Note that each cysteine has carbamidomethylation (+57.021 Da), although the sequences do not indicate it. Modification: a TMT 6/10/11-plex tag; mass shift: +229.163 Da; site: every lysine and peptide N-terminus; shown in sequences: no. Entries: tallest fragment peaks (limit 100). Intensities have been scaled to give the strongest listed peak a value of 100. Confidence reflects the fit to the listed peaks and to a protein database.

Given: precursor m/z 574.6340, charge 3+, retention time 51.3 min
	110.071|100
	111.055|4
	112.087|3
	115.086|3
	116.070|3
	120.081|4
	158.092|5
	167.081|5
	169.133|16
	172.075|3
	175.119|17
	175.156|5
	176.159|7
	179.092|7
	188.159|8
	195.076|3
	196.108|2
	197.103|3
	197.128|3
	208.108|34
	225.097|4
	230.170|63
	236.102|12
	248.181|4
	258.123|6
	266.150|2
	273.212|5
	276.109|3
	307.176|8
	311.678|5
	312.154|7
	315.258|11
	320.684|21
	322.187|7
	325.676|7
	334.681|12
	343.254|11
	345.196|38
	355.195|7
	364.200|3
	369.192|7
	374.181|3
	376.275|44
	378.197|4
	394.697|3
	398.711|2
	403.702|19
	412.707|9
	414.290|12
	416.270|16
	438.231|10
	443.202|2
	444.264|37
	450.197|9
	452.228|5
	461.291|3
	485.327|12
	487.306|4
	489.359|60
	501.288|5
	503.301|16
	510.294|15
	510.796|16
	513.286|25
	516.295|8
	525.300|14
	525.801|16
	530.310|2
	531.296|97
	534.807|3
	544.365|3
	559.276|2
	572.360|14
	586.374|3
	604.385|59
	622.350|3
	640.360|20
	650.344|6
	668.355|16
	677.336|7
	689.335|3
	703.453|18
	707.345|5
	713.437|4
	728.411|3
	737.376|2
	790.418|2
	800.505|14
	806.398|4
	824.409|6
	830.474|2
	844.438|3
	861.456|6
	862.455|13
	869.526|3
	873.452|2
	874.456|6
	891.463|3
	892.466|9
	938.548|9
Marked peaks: 376.275: y1 +K | 489.359: y2 +L | 604.385: y3 +D | 703.453: y4 +V | 800.505: y5 +P | 345.196: b1 +D | 444.264: b2 +V | 531.296: b3 +S | 668.355: b4 +H | 334.681: b4^2+ | 378.197: b5^2+ +S | 586.374: y3-H2O | 869.526: y6-H3PO4 | 640.360: y10-H3PO4^2+ | 513.286: b3-H2O | 650.344: b4-H2O | 325.676: b4-H2O^2+ | 737.376: b5-H2O | 369.192: b5-H2O^2+ | 824.409: b6-H3PO4 | 412.707: b6-H3PO4^2+ | 416.270: a2 | 503.301: a3 | 169.133: int(PV-CO) | 197.103: int(SH-CO) | 197.128: int(PV) | 225.097: int(SH) | 312.154: int(PVD) | 110.071: Imm-H | 230.170: intact tag
Possible peptides:
* DVSHSS(+79.97)PVDLK	75%
* DVSHS(+79.97)SPVDLK	20%
Too few site-determining ions to place the modification firmly.
Precursor neutral mass: 1720.880 Da

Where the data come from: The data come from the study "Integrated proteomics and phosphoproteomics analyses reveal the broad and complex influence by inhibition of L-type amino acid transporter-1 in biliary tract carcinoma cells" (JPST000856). This one is from Homo sapiens. Sample conditions: strain: KKU-213; material: biliary tract cancer cells; extract: IMAC phosphopeptide enrichment. enzyme=trypsin. The instrument used was Q Exactive.